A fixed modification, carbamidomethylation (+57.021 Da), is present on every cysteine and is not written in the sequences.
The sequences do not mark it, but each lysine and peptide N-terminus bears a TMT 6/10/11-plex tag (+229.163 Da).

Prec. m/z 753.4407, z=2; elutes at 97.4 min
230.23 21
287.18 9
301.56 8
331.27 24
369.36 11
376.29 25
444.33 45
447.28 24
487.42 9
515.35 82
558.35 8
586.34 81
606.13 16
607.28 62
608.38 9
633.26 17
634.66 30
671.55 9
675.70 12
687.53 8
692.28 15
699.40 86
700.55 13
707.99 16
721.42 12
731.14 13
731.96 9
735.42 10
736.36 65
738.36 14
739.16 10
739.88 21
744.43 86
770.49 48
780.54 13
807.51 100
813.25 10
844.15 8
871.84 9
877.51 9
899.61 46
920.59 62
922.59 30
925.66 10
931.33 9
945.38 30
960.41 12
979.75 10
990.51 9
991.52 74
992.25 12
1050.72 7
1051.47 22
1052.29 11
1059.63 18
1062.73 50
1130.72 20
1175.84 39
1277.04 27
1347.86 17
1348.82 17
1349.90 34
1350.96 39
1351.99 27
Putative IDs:
  TLAALAECAK (confident)
Precursor mass error: -1.4 ppm | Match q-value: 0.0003 | Species: Paratrimastix pyriformis
Identified fragments:
331.27  b1
376.29  y1
444.33  b2
447.28  y2
487.42  a3 or y7-H2O++
515.35  b3
558.35  a4
586.34  b4
607.28  y3
608.38  y3 M+1
699.40  b5
700.55  b5 M+1
736.36  y4
744.43  parent-H2O++
770.49  b6
807.51  y5
899.61  b7
920.59  y6
991.52  y7
1059.63  b8
1062.73  y8
1130.72  b9
1175.84  y9

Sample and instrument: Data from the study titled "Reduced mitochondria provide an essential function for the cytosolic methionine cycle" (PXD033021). Organism of origin: Paratrimastix pyriformis. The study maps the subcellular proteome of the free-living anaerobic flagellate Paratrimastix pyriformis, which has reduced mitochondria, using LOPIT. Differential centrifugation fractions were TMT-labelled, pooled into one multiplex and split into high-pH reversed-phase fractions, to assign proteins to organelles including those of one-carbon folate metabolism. Sample conditions: material: cells; tmt channels: differential centrifugation subcellular fractions (LOPIT). Protease used: trypsin. Spectra were acquired by CID fragmentation; the instrument was Orbitrap Fusion. Fragment masses are of low resolution, good to about 0.5 m/z.